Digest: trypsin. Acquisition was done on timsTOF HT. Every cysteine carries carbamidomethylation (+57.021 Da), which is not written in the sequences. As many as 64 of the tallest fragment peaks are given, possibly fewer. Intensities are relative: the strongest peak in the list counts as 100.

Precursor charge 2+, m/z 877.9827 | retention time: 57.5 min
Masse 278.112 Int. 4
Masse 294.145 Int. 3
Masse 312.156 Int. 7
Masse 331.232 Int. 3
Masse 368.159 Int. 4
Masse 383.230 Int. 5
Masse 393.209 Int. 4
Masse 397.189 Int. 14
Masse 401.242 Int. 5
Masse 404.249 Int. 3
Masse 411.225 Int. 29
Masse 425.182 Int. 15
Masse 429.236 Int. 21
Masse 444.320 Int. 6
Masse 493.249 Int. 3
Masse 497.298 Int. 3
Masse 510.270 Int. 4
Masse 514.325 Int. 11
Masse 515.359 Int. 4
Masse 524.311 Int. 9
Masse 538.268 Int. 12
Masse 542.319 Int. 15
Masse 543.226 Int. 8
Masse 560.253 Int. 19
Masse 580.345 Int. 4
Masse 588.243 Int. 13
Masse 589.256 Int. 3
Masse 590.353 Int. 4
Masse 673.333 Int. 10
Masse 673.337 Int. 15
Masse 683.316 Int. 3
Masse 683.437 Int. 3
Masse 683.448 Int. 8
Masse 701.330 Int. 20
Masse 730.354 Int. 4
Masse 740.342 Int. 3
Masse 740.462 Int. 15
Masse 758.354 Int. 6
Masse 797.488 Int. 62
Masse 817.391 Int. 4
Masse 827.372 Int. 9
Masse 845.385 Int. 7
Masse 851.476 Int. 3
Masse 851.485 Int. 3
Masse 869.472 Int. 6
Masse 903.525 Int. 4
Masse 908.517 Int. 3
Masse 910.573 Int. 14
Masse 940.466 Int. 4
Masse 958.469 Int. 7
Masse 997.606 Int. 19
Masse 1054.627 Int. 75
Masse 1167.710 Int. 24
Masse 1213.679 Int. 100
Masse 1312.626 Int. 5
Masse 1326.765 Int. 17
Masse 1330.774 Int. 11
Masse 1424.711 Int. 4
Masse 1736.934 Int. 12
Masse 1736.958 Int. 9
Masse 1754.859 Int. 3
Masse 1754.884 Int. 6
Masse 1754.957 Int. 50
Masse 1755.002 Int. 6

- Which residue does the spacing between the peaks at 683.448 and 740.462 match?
  gap=57.014; residue=glycine (G); residue mass=57.021

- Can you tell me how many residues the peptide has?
  Length: 18 residues.

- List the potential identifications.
  YGGFYLGSIGGPAAILAK (0.99)

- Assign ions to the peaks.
  331.232 = y3+; 444.320 = y4+; 515.359 = y5+; 683.448 = y7+; 740.462 = y8+; 797.488 = y9+; 910.573 = y10+; 997.606 = y11+; 1054.627 = y12+; 1167.710 = y13+; 1330.774 = y14+; 278.112 = b3+; 425.182 = b4+; 588.243 = b5+; 701.330 = b6+; 758.354 = b7+; 845.385 = b8+; 958.469 = b9+; 1424.711 = b15+; 683.316 = b6-H2O+; 740.342 = b7-H2O+; 827.372 = b8-H2O+; 940.466 = b9-H2O+; 397.189 = a4+; 560.253 = a5+; 673.337 = a6+; 730.354 = a7+; 817.391 = a8+; 869.472 = parent-NH3++; 1754.957 = parent+; 368.159 = internal-GFY
Probable co-eluting peptide: ELSVIPNVIEASVISGK, charge 2, m/z 878.00; its peaks: 404.249 = y4+; 429.236 = b4+; 542.319 = b5+; 590.353 = y6+; 1213.679 = y12+; 1326.765 = y13+